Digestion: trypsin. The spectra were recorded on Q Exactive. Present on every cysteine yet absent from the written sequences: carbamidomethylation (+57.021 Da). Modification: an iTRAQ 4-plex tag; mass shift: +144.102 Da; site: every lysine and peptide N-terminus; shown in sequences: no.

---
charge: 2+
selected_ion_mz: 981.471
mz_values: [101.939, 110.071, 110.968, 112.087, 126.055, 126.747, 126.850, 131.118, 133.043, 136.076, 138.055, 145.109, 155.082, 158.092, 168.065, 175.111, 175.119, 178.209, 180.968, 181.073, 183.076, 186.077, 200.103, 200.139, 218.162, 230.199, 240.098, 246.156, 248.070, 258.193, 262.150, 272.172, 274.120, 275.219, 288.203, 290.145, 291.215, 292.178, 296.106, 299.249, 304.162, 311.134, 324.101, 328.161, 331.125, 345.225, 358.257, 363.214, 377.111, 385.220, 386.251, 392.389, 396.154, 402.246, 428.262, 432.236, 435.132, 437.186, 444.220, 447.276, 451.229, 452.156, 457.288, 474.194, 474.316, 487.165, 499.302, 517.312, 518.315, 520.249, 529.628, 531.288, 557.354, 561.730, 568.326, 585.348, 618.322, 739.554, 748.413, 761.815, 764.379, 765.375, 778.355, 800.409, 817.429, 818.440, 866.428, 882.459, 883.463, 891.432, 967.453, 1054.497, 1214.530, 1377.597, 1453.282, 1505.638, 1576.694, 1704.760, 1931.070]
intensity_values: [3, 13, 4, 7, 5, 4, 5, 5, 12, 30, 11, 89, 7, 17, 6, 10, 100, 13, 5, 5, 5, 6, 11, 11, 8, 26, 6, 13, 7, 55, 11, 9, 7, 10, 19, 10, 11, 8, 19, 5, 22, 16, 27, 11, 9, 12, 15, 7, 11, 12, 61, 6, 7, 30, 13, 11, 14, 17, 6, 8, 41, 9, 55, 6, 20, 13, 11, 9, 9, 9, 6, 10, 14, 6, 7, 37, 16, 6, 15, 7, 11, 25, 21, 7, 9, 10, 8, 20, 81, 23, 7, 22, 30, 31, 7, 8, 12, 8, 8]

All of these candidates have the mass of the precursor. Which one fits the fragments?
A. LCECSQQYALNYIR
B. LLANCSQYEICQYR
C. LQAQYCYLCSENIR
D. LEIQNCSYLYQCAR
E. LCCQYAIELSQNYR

C.

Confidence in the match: firm, 99%
Interpreted peaks: 175.119 y1 | 288.203 y2 | 402.246 y3 | 531.288 y4 | 618.322 y5 | 778.355 y6 | 891.432 y7 | 1054.497 y8 | 1214.530 y9 | 1377.597 y10 | 1505.638 y11 | 1576.694 y12 | 1704.760 y13 | 258.193 b1 | 386.251 b2 | 457.288 b3 | 585.348 b4 | 748.413 b5 | 158.092 y1-NH3 | 385.220 y3-NH3 | 568.326 b4-NH3 | 230.199 a1 | 358.257 a2 | 557.354 a4 | 200.103 int QA | 248.070 int CS | 274.120 int LC | 296.106 int YC-CO | 324.101 int YC | 328.161 int QAQ | 331.125 int SEN | 377.111 int CSE | 437.186 int CYL | 487.165 int YCY | 112.087 imm(R-NH3) | 133.043 imm(C(cam)) | 136.076 imm(Y) | 145.109 whole tag